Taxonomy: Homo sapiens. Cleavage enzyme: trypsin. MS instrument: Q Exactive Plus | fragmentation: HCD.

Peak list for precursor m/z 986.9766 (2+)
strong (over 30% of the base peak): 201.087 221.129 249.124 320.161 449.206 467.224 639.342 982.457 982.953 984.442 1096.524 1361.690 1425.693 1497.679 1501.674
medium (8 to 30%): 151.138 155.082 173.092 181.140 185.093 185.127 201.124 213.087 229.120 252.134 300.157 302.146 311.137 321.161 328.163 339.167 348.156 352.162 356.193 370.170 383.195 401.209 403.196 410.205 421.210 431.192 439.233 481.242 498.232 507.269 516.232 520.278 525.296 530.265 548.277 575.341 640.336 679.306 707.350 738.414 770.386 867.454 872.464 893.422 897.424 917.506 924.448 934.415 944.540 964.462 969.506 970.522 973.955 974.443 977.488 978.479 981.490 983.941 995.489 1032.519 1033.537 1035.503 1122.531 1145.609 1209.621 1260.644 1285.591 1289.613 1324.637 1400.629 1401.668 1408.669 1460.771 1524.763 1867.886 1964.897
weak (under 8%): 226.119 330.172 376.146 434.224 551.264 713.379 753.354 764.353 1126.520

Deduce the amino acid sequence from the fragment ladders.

The precursor, m/z 986.9766 with charge state 2+, has neutral mass 1971.939 Da.

y series | from C-terminus | start H2O + H+ (19.018):
y1 151.138: +132.120 = K(+4.03)
y 525.296: +374.158 = an unassigned stretch
y 639.342: +114.046 = N
y 738.414: +99.072 = V
y 867.454: +129.040 = E
y 981.490: +114.036 = N
y 1096.524: +115.034 = D
y 1209.621: +113.097 = L/I
y 1324.637: +115.016 = D
y 1425.693: +101.056 = T
y 1524.763: +99.070 = V
From: last y ion; to: whole peptide (MH+); difference: 448.18 = an unassigned stretch

In the b series, reading runs from the N-terminus and begins at a proton (1.007):
b2 249.124: +248.117 = a gap consistent with F + T
b3 320.161: +71.037 = A
b4 449.206: +129.045 = E
b5 548.277: +99.071 = V
b7 764.353: +216.076 = a gap consistent with C + L/I, or D + T, or E + S

From these steps alone: (248.117 Da)AEVTDLDNEVN(374.158 Da)K[Label:2H(4)]. Leu and Ile weigh the same, so both are written L.

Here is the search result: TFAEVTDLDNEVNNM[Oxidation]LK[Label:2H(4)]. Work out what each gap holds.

248.117 Da is TF, whose residues add up to 248.116.
374.158 Da is NM[Oxidation]L, whose residues add up to 374.162.
Peptide mass: 1971.940 Da (calculated).

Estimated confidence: high
Fragment ions: 151.138 y1, 221.129 a2, 249.124 b2, 300.157 int(AEV), 302.146 b3-H2O, 320.161 b3, 328.163 int(VNN), 348.156 int(FAE), 421.210 a4, 431.192 b4-H2O, 449.206 b4, 520.278 a5, 525.296 y4, 530.265 b5-H2O, 548.277 b5, 639.342 y5, 738.414 y6, 764.353 b7, 867.454 y7, 917.506 y8-CH4SO, 964.462 y8-NH3, 974.443 b9-H2O, 978.479 prec-NH3²⁺, 981.490 y8, 1096.524 y9, 1145.609 y10-CH4SO, 1209.621 y10, 1260.644 y11-CH4SO, 1324.637 y11, 1361.690 y12-CH4SO, 1408.669 y12-NH3, 1425.693 y12, 1524.763 y13